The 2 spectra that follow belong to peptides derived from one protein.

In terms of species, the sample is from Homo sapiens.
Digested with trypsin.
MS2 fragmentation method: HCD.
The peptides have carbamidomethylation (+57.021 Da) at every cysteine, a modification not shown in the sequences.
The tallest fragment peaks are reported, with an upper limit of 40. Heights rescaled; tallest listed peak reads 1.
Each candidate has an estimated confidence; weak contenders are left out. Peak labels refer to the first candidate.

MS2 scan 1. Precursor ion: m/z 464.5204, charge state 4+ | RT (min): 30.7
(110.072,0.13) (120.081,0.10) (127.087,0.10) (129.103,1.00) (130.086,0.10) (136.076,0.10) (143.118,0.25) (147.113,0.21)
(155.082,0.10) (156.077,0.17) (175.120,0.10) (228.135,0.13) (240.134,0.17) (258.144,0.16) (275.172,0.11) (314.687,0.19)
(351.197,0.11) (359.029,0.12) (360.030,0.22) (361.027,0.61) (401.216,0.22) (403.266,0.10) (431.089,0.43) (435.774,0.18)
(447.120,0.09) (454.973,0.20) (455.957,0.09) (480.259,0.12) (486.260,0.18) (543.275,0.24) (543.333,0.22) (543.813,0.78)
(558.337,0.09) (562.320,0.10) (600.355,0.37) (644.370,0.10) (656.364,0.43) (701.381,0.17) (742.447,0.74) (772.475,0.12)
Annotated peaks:
* 129.103 = y1-H2O
* 130.086 = y1-NH3
* 143.118 = a2
* 147.113 = y1
* 258.144 = y2-NH3
* 275.172 = y2
* 314.687 = y5-NH3++
* 403.266 = y3
* 435.774 = y7++
* 486.260 = internal KDEL
* 543.275 = b5
* 543.813 = y9++
* 562.320 = y14+++
* 600.355 = y10++
* 656.364 = b6
* 742.447 = y6
Rank 1: AVKDELLSEKPEIKQK
Confidence in the match: 99%

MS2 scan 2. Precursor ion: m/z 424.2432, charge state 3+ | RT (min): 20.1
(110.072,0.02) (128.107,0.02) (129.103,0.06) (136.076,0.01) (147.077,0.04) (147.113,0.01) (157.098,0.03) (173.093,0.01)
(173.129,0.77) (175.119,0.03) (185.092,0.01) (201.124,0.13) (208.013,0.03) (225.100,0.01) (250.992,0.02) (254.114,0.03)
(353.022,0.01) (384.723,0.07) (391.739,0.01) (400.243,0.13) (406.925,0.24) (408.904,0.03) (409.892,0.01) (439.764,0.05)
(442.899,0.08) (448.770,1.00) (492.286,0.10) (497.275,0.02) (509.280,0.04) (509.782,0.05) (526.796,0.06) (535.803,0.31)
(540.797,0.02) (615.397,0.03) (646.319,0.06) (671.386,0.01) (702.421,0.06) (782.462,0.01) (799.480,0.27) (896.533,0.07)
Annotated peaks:
* 129.103 = y1-H2O
* 147.113 = y1
* 157.098 = internal SP-CO
* 173.129 = a2
* 185.092 = internal SP
* 201.124 = b2
* 400.243 = y7++
* 439.764 = y8-H2O++
* 448.770 = y8++
* 492.286 = y9++
* 497.275 = internal PPSSK
* 526.796 = y10-H2O++
* 535.803 = y10++
* 615.397 = y5
* 702.421 = y6
* 799.480 = y7
* 896.533 = y8
Rank 1: SLSSPPSSKRPK
Confidence in the match: 99%

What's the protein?
Nuclear factor 1 B-type (NFIB, O00712).

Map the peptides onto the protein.
AVKDELLSEKPEIKQK (56-71), SLSSPPSSKRPK (262-273).

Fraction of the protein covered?
Of 420 residues, they cover 28 (7%).